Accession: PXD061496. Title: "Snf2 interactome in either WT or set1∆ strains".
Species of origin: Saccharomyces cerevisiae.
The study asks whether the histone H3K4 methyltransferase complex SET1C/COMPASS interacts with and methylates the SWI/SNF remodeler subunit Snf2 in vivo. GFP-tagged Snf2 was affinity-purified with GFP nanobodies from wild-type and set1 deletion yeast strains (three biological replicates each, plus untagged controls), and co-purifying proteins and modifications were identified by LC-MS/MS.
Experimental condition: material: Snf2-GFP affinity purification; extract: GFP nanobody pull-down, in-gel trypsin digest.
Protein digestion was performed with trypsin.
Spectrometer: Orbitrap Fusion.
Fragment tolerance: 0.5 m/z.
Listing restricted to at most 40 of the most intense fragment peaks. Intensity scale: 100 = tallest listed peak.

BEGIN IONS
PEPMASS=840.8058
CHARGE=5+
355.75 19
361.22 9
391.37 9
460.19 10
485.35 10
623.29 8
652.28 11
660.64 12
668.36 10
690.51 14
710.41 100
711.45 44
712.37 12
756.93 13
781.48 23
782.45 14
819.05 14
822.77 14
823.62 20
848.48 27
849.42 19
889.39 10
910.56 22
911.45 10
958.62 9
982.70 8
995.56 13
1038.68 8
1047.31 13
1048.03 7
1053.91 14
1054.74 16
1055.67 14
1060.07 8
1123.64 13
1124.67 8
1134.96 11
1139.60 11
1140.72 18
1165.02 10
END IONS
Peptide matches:
1) N[+0.9840]PFNKPNIETGENHN[+0.9840]GQSISNENDVKPISIEAPQFYR - doubtful
2) NPFN[+0.9840]KPNIETGENHN[+0.9840]GQSISNENDVKPISIEAPQFYR - doubtful
3) NPFNKPN[+0.9840]IETGENHN[+0.9840]GQSISNENDVKPISIEAPQFYR - doubtful
4) NPFNKPNIETGEN[+0.9840]HN[+0.9840]GQSISNENDVKPISIEAPQFYR - doubtful
Neutral mass: 4198.993 Da
Fragment matches (top candidate): [(485.35, "y3"), (710.41, "y5"), (355.75, "y5^2"), (781.48, "y6"), (391.37, "y6^2"), (910.56, "y7"), (1060.07, "b29^3"), (1140.72, "b31^3"), (711.45, "y5 isotope"), (782.45, "y6 isotope"), (911.45, "y7 isotope")]